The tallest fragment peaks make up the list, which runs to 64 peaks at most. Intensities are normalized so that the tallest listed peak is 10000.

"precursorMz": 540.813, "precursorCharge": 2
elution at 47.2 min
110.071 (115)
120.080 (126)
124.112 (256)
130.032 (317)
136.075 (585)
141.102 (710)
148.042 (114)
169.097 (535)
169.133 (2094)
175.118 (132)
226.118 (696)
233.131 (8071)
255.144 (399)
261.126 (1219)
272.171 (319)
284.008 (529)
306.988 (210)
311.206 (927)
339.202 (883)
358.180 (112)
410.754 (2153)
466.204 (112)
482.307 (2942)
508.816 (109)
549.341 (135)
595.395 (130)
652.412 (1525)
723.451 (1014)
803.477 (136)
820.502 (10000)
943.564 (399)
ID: M(ox)LPAGLPLPR (prob. 0.99)
Modifications: oxidation on M1
Molecular formula: C49H85N13O12S
Bonds covered: 7 of 9
Neutral mass: 1079.611 Da
Order not shown by the fragments: M1-L2, P7-L8
Identified fragments: 141.102: internal-PA-CO, 169.097: internal-PA, 175.118: y_1, 226.118: internal-PAG, 233.131: a_2, 255.144: y_2-NH3, 261.126: b_2, 272.171: y_2, 339.202: internal-LPAG, 358.180: b_3, 410.754: y_8++, 482.307: y_4, 508.816: p-CH4SO++, 549.341: internal-PAGLPL, 595.395: y_5, 652.412: y_6, 723.451: y_7, 803.477: y_8-NH3, 820.502: y_8

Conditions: Derived from Homo sapiens. MS/MS fragmentation: HCD.